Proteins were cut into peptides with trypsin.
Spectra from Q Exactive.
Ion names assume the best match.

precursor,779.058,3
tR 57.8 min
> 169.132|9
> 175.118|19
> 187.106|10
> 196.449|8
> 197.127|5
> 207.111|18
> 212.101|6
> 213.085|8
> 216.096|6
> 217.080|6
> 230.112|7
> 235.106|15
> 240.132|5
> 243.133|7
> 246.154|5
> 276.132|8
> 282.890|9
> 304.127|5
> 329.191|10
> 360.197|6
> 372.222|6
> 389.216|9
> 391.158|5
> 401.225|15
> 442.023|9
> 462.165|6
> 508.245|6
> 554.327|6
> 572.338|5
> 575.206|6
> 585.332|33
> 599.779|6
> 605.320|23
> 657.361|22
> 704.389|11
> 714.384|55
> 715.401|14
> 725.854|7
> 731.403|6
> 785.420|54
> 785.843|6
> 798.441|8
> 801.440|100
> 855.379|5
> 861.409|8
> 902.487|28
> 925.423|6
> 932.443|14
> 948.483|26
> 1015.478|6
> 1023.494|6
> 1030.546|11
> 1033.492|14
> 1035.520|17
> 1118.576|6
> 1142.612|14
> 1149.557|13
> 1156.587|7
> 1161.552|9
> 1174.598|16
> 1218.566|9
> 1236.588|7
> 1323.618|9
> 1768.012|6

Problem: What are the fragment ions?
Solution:
* 175.118 = y1
* 372.222 = b4
* 401.225 = y7²⁺
* 462.165 = TC(+57.02)EA internal
* 508.245 = b10-H2O²⁺
* 554.327 = b6-H2O
* 572.338 = b6
* 605.320 = y5
* 704.389 = y6
* 801.440 = y7
* 861.409 = b8
* 902.487 = y8
* 932.443 = b9
* 1015.478 = b10-H2O
* 1030.546 = y9
* 1033.492 = b10
* 1156.587 = y11-H2O
* 1161.552 = b11
* 1174.598 = y11
* 1218.566 = b12

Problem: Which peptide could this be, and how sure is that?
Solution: KVGSVTC(+57.02)EATQGSQTPVSETLR - very high
Probable second peptide in the scan: SFSSNSYAGPSINAR (2+), giving b2 235.106, y2 246.154, y3 360.197, y6 657.361, y7 714.384, y8 785.420, y9 948.483, y10 1035.520, y11 1149.557, y12 1236.588, y13 1323.618